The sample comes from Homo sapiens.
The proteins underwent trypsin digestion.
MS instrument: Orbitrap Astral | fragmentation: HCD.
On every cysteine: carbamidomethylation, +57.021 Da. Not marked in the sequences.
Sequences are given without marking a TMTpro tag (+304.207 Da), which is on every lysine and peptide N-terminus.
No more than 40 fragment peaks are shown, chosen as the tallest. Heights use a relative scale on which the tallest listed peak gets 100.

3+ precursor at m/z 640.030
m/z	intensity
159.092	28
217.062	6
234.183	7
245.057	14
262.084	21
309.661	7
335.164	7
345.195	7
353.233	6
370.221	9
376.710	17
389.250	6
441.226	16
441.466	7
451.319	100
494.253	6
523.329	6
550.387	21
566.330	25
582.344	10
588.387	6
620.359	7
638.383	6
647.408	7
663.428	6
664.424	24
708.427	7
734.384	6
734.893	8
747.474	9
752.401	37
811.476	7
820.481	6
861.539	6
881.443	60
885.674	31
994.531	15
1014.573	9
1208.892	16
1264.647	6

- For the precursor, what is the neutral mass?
  1917.068 Da; that is (m/z − 1.00728) times 3.

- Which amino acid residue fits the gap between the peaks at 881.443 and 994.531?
  With a residue mass of 113.084, leucine or isoleucine (L/I) matches the gap of 113.088.

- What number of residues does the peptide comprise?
  A total of 10 residues.

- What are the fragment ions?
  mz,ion
159.092,imm. W
262.084,int. M[+15.9949]N
451.319,y1
550.387,y2
566.330,b2
647.408,y3-NH3
664.424,y3
734.384,b3-H2O
752.401,b3
811.476,y4
881.443,b4
994.531,b5

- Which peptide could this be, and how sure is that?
  NFWELLM[+15.9949]NVK
Probability: 0.99